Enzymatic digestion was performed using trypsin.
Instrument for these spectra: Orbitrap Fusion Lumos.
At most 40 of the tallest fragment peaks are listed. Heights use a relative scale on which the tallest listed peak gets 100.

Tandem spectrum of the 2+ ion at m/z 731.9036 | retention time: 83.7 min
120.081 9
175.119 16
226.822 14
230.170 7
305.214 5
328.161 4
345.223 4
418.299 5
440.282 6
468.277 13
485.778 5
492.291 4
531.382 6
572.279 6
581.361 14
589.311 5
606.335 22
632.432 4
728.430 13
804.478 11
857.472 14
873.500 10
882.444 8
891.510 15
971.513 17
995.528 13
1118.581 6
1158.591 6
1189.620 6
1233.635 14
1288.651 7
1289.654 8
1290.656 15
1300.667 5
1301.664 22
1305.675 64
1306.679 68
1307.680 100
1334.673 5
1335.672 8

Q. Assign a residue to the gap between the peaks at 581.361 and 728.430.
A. The observed gap, 147.069, agrees with the residue mass of phenylalanine (F), 147.068.

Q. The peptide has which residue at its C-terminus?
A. Arginine (R).

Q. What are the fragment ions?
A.
  175.119 y1
  345.223 y3
  492.291 y4
  606.335 y5
  882.444 y7
  995.528 y8
  468.277 b1
  581.361 b2
  728.430 b3
  857.472 b4
  971.513 b5
  1118.581 b6
  1189.620 b7
  589.311 y5-NH3
  440.282 a1
  120.081 F immonium
  305.214 intact tag

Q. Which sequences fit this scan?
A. (+304.21)-YLFENFAVR
P(correct): 0.99

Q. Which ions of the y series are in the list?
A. y1, y3, y4, y5, y7 and y8.